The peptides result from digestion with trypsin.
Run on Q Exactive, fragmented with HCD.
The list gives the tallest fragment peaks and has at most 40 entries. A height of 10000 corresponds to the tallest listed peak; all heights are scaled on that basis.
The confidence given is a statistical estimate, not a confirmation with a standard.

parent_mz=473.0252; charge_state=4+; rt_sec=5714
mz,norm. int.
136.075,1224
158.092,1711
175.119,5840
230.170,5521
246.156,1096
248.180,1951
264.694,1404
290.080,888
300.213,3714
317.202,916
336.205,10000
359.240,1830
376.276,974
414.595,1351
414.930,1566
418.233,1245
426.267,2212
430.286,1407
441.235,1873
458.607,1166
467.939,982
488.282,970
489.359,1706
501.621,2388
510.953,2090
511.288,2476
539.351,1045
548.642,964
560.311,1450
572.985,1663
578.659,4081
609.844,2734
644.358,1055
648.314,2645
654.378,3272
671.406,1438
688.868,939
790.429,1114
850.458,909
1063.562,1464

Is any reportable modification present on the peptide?
Yes (a TMT 6/10/11-plex tag on the N-terminus, a TMT 6/10/11-plex tag on K7 and carbamidomethylation on C8).

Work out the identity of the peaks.
b4^2 336.205
y1 175.119
tag ion 230.170
b4-17 654.378
y8^2 609.844
y5 648.314
b9^3 isotope 511.288
b2-17 426.267
b9^3 510.953
y3 359.240
y1-17 158.092
b7^3 isotope 414.930
y7^2 560.311
b4 671.406
b7^3 414.595
y2 246.156
b3-17 539.351
b8^3 467.939
y4 488.282
b10^3 548.642
int(C[Carbamidomethyl]E) 290.080

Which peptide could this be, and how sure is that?
* [TMT6plex]-RGLDVNK[TMT6plex]C[Carbamidomethyl]EIAR (confident)

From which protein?
Coronin-1C (CORO1C, Q9ULV4), residues 323 to 334.

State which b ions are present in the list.
b4, b7, b8, b9 and b10.

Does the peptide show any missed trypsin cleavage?
n = 2; after R1 and K7.

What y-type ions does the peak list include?
y1, y2, y3, y4, y5, y7 and y8.